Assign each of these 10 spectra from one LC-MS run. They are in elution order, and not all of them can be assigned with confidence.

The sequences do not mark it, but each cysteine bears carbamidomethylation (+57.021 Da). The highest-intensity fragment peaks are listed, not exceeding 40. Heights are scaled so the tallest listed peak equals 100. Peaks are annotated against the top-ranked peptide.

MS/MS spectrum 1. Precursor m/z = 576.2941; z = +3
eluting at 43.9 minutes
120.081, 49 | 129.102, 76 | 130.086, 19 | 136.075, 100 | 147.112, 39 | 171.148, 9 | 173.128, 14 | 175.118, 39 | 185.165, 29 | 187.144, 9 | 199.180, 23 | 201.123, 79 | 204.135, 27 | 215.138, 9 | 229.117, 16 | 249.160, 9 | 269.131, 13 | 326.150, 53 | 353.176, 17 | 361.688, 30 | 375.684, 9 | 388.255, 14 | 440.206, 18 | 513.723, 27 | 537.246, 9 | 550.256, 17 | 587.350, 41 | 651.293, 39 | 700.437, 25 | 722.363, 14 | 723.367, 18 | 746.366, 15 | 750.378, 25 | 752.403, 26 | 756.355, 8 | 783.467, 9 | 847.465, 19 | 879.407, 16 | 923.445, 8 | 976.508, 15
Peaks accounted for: y(1)-H2O 129.102, b(6) 2+ 326.150, y(6) 587.350, b(6) 651.293, y(1) 147.112, y(2) 204.135, b(9) 2+ 513.723, y(7) 700.437, y(8) 847.465, y(1)-NH3 130.086, b(8) 2+ 440.206, b(8) 879.407, y(9) 976.508, y(4) 388.255, b(5) 2+ 269.131, b(5) 537.246, b(7) 2+ 375.684, y(8)-CH4SO 783.467
Peptide call: RGHADNVEM(+15.99)LAQALGK with an M+1 precursor (prob. 99%)

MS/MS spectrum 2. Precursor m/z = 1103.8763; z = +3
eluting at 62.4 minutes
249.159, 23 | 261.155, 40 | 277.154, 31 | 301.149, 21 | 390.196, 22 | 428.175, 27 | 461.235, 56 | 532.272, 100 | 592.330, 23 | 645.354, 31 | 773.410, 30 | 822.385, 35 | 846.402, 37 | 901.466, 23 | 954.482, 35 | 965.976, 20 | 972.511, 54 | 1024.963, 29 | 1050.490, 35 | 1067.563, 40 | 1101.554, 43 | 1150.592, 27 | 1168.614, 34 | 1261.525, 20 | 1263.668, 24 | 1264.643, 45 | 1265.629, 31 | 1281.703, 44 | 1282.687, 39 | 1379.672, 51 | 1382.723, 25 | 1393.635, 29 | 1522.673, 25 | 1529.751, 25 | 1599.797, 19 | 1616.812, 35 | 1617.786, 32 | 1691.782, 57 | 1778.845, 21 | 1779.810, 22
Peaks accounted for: y(5) 532.272, y(15) 1691.782, y(4) 461.235, y(9) 972.511, b(24)-H2O 2+ 1379.672, b(11)-NH3 1264.643, b(11) 1281.703, y(10) 1101.554, b(9) 1067.563, y(2) 261.155, y(15) 2+ 846.402, b(14) 1616.812, b(8) 954.482, b(10) 1168.614, y(6) 645.354, b(2) 277.154, y(7) 773.410, internal PSQD 428.175, b(10)-H2O 1150.592, b(13) 1529.751, b(12) 1382.723, b(11)-H2O 1263.668, a(2) 249.159, y(8) 901.466, y(3) 390.196, y(16) 1778.845, b(14)-NH3 1599.797
Peptide call: YLLQNGHQLTLTM(+15.99)SPSQDYEAQQIAAENK with an M+2 precursor (prob. 99%)

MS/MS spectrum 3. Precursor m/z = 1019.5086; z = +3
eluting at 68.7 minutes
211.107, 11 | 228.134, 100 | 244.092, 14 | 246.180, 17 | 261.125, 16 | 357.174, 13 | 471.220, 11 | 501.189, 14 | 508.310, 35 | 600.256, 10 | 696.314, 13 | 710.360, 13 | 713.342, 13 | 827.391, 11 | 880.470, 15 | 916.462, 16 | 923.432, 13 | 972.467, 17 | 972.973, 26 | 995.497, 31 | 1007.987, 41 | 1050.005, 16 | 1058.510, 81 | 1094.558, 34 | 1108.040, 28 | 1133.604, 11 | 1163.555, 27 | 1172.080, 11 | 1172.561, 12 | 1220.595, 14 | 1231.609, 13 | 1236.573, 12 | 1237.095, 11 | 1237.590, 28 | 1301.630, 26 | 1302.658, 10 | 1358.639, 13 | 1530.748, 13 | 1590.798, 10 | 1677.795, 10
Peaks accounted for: b(2) 228.134, y(20) 2+ 1058.510, y(19) 2+ 1007.987, y(4) 508.310, y(10) 1094.558, y(9) 995.497, y(21) 2+ 1108.040, y(22)-NH3 2+ 1163.555, y(18) 2+ M+1 972.973, y(2) 246.180, y(18) 2+ 972.467, y(20)-NH3 2+ 1050.005, y(8) 880.470, internal NE 244.092, internal NEEQ 501.189, b(6)-NH3 696.314, internal INE 357.174, y(11) 1231.609, y(14) 1530.748, b(6) 713.342, b(8)-NH3 923.432, y(6) 710.360, y(22) 2+ 1172.080, b(2)-NH3 211.107, y(12) 1302.658
Peptide call: ININEEQVTANGEINNAHVDGLSDYVVK with an M+1 precursor (prob. 95%)

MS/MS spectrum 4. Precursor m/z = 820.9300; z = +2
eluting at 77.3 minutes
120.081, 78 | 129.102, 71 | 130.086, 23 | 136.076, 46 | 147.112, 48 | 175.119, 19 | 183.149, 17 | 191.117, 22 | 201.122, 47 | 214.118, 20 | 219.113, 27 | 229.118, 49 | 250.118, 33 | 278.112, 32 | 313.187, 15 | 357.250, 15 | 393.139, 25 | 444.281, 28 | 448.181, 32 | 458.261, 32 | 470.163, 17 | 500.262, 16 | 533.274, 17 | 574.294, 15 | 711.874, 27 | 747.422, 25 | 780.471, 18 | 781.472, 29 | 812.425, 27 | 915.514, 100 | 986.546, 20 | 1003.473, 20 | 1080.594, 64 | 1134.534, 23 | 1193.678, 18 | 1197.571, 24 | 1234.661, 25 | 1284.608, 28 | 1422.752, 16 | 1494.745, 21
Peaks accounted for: imm(F) 120.081, y(1)-H2O 129.102, y(10) 1080.594, internal DI 229.118, y(1) 147.112, internal DI-CO 201.122, b(4) 448.181, y(4) 444.281, b(12) 1284.608, parent-NH3 2+ 812.425, b(2) 219.113, y(13) 2+ 711.874, b(11) 1197.571, y(1)-NH3 130.086, a(2) 191.117, b(14) 1494.745, y(11) 1193.678, y(13) 1422.752, y(3) 357.250
Peptide call: FANDIGTITLESPIK and a sodium ion in place of a proton (+21.982 Da), position not fixed by the fragments (prob. 40%); else something else (prob. 60%)

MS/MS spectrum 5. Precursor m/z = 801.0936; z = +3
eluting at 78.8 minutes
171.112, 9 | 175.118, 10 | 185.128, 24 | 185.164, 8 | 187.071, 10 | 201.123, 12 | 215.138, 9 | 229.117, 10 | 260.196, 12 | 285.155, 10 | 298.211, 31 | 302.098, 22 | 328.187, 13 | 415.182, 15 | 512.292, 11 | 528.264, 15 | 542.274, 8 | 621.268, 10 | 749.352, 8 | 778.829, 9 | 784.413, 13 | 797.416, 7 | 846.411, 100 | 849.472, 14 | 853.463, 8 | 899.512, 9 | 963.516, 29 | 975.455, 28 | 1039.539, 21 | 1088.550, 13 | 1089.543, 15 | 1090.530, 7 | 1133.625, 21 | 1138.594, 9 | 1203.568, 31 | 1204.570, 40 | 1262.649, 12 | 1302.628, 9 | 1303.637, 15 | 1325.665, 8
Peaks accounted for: y(8) 963.516, b(3) 302.098, y(10) 1133.625, b(10) 1039.539, b(4) 415.182, b(5) 528.264, y(7) 849.472, b(7) 784.413, y(2) 260.196, b(2) 187.071, internal GIN 285.155, y(8)-CH4SO 899.512
Peptide call: DADLLKQPSAVEGINSM(+15.99)ELLLK with an M+1 precursor (prob. 99%)

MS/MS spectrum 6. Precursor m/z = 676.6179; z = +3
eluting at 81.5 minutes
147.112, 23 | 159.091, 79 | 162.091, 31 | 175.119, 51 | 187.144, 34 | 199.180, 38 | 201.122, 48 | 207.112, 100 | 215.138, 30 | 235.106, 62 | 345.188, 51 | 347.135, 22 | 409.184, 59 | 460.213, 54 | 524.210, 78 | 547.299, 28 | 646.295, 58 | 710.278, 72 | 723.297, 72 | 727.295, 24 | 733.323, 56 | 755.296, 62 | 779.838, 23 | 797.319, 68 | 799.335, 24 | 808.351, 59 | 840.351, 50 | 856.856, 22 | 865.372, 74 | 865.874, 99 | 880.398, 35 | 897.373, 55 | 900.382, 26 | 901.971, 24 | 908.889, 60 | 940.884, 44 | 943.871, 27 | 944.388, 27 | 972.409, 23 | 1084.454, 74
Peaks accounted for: a(2) 207.112, y(15)-CH4SO 2+ M+1 865.874, imm(W) 159.091, y(4) 524.210, y(15)-CH4SO 2+ 865.372, b(10) 1084.454, b(7)-NH3 710.278, y(12)-CH4SO 2+ 723.297, y(6) 797.319, y(12) 2+ 755.296, b(2) 235.106, y(16)-CH4SO 2+ 908.889, y(14)-CH4SO 2+ 808.351, y(3) 409.184, y(5)-CH4SO 646.295, y(6)-CH4SO 733.323, y(15) 2+ 897.373, y(4)-CH4SO 460.213, y(1) 175.119, y(3)-CH4SO 345.188, y(14) 2+ 840.351, y(16) 2+ 940.884, y(7) 944.388, b(7) 727.295, y(5)-NH3 2+ 347.135
Peptide call: FSNGLGEIEDFSWDSM(+15.99)R with a sodium ion in place of a proton (+21.982 Da); the site is not settled (prob. 90%)

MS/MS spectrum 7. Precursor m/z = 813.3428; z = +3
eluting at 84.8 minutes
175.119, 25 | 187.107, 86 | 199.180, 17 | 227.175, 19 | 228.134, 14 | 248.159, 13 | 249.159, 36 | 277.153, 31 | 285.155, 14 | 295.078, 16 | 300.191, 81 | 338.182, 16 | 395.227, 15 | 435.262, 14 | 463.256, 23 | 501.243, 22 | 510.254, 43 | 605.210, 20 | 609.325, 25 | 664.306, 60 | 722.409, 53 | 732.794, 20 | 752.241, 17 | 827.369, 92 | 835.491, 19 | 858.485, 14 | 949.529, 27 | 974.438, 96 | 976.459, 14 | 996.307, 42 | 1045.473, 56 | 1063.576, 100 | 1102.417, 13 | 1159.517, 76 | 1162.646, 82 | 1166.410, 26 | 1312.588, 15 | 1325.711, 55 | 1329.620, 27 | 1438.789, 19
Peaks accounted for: y(6) 974.438, y(5) 827.369, y(8) 1159.517, y(4) 664.306, y(7) 1045.473, b(7) 996.307, y(10) 1329.620, b(9) 1166.410, y(1) 175.119, y(3) 501.243, b(4) 605.210, b(5) 752.241, b(2) 295.078, y(2) 338.182, y(10)-NH3 1312.588, internal GLN 285.155, internal LN 228.134, b(9)-CH4SO 1102.417
Peptide call: M(+31.99)MYFM(+15.99)EDIGLNAFYYYYR (prob. 45%); else MM(+31.99)YFM(+15.99)EDIGLNAFYYYYR (prob. 40%)
The doubt is over which residue is modified.

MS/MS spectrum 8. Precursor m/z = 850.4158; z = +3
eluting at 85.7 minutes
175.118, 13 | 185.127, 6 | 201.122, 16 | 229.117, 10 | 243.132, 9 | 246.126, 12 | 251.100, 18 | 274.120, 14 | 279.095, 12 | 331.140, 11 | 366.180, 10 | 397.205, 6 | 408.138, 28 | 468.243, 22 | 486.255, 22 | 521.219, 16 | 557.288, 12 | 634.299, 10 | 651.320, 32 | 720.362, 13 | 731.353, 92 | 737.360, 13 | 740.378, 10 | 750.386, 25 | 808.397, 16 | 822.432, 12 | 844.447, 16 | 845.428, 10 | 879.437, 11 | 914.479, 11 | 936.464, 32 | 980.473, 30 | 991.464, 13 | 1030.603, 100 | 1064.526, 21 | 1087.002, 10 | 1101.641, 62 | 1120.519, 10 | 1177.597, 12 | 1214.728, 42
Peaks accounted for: y(7) 731.353, y(8) 844.447, y(9) 991.464, b(8)-NH3 822.432, b(7) 740.378, y(10) 1120.519, y(6) 634.299, y(7) 2+ 366.180
Peptide call: NSPLTNIVMSELEEM(+15.99)IPEEAGTK with an M+1 precursor (prob. 60%); else something else (prob. 40%)

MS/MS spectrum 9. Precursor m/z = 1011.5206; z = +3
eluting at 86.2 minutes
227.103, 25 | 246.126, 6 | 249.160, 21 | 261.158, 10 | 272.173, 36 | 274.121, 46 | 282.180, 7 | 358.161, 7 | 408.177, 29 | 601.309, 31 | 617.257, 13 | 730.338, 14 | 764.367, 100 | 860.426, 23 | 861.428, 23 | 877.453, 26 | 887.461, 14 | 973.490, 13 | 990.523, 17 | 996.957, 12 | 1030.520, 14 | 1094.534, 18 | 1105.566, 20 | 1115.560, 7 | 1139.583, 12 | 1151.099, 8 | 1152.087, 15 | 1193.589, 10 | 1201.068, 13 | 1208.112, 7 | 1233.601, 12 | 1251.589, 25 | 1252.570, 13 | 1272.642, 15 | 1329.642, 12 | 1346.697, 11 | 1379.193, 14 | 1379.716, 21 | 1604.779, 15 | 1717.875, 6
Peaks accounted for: y(6) 764.367, b(2) 274.121, y(2) 272.173, y(7) 877.453, internal PE 227.103, y(7)-NH3 M+1 861.428, y(7)-NH3 860.426, y(9) 1105.566, y(18) 2+ 1094.534, y(8) 990.523, y(13) 1604.779, y(23) 2+ 1379.193, b(6) 730.338, y(8)-NH3 973.490, b(5) 617.257, y(22) 2+ 1329.642, y(10) 1233.601, y(11) 1346.697, y(19) 2+ 1151.099, internal DEL 358.161, a(2) 246.126, y(14) 1717.875
Peptide call: ICVDELIENVQIEELQDIIPEHEPR with an M+2 precursor (prob. 85%); else something else (prob. 15%)

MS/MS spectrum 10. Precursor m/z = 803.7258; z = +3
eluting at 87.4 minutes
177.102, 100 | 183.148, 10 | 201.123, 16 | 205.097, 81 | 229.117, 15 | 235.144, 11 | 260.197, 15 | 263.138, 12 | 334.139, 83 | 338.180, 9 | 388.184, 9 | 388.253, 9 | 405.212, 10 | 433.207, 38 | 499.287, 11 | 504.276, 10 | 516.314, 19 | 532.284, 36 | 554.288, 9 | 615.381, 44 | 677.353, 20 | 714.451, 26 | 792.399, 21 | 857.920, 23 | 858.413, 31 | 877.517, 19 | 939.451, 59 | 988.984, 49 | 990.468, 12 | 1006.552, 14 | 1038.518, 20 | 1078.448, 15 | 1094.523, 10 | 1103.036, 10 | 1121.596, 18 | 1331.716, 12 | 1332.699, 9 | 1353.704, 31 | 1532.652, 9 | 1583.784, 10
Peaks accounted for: a(2) 177.102, b(3) 334.139, b(2) 205.097, y(15) 2+ 939.451, y(16) 2+ 988.984, y(5) 615.381, b(4) 433.207, y(6) 714.451, y(14) 2+ 857.920, y(13) 2+ 792.399, y(17) 2+ 1038.518, y(7) 877.517, y(4) 516.314, y(9) 1121.596, internal EV-CO 201.123, y(2) 260.197, b(9) 1078.448, internal EV 229.117, y(8) 1006.552, y(11) 1331.716, internal VY 263.138, internal VY-CO 235.144, y(4)-NH3 499.287, y(18) 2+ 1103.036, y(13) 1583.784, a(4) 405.212, y(18)-NH3 2+ 1094.523, b(13) 1532.652, y(3) 388.253
Peptide call: GFEVVYMTEPIDEYVVQQLK + a sodium ion in place of a proton (+21.982 Da) (site open) (prob. 90%)

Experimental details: The sample derives from Nasonia vitripennis. Proteins were digested with trypsin. Analysis was carried out on Q Exactive HF.